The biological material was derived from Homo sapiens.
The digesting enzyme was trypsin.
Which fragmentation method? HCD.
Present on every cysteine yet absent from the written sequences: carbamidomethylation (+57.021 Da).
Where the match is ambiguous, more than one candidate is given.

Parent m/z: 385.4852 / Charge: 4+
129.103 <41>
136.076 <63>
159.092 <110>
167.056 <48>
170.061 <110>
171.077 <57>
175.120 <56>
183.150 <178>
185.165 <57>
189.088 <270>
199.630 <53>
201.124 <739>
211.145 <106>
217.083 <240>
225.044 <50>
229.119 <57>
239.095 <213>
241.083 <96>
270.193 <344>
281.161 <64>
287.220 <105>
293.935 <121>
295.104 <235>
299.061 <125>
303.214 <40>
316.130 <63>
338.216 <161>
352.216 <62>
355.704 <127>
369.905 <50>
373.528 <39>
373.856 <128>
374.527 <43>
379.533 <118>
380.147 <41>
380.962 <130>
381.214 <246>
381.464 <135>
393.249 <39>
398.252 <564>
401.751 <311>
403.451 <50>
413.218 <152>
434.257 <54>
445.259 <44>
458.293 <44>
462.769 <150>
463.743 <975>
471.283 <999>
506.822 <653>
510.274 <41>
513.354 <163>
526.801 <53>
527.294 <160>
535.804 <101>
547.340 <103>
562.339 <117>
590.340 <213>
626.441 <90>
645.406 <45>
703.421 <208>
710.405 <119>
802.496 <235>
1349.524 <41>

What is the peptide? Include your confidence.
* RLQEPIVLTKWR 99%

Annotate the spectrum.
* 175.120 = y1
* 590.340 = y4
* 703.421 = y5
* 352.216 = y5²⁺
* 802.496 = y6
* 401.751 = y6²⁺
* 458.293 = y7²⁺
* 506.822 = y8²⁺
* 338.216 = y8³⁺
* 270.193 = b2
* 398.252 = b3
* 199.630 = b3²⁺
* 527.294 = b4
* 471.283 = y3-H2O
* 562.339 = y9-H2O²⁺
* 510.274 = b4-NH3
* 159.092 = immonium W

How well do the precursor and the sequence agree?
The calculated value is m/z 385.4846, and the resulting error is +1.6 ppm.